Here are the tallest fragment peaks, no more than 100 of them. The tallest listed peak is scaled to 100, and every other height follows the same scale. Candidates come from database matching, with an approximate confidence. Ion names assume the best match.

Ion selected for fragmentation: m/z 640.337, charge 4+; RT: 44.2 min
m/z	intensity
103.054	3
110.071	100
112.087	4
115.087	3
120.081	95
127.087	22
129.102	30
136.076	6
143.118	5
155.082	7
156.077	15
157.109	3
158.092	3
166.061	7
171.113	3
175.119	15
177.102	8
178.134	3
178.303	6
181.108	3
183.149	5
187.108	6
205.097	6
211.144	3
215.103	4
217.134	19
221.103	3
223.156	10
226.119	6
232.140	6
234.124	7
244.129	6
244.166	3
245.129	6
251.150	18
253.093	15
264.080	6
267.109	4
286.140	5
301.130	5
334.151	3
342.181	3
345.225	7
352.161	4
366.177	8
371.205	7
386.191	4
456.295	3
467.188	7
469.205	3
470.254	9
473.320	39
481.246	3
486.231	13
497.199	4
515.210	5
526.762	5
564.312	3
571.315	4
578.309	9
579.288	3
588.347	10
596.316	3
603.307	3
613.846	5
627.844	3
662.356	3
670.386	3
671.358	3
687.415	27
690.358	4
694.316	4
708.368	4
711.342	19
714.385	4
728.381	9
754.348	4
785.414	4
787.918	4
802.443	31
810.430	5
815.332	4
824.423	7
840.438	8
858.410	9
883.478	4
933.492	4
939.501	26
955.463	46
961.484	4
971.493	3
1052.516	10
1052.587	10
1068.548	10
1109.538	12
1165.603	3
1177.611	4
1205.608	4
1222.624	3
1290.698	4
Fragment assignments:
* 110.071 = H immonium
* 112.087 = R-NH3 immonium
* 120.081 = F immonium
* 127.087 = internal-GP-CO
* 143.118 = internal-IG-CO
* 155.082 = internal-GP
* 157.109 = y1-H2O
* 158.092 = y1-NH3
* 171.113 = internal-IG
* 175.119 = y1
* 177.102 = a2
* 183.149 = internal-PI-CO
* 187.108 = internal-DV-CO
* 205.097 = b2
* 211.144 = internal-PI
* 215.103 = internal-DV
* 217.134 = internal-PF-CO
* 223.156 = internal-IH-CO
* 232.140 = y2
* 244.129 = internal-DK
* 245.129 = internal-PF
* 251.150 = internal-IH
* 253.093 = internal-HD
* 342.181 = internal-PPF
* 345.225 = y3
* 352.161 = internal-HDV
* 366.177 = internal-DIH
* 456.295 = y4-NH3
* 467.188 = internal-HDVD
* 470.254 = y8++
* 473.320 = y4
* 571.315 = y5-NH3
* 588.347 = y5
* 596.316 = internal-PIRND
* 670.386 = y6-NH3
* 687.415 = y6
* 711.342 = internal-PIRNDD
* 785.414 = y20+++
* 802.443 = y7
* 939.501 = y8
* 1052.587 = y9
Likeliest peptide: FGPPFPIRNDDIHLHDVDKIGR
Match probability: 90%
Monoisotopic mass: 2557.3190 Da; Explained intensity: 61%

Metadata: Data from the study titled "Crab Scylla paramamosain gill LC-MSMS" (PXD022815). Species of origin: Scylla paramamosain. The protein sample was treated with trypsin for digestion. The peptide ions were fragmented by HCD; the mass spectrometer was Orbitrap Fusion Lumos.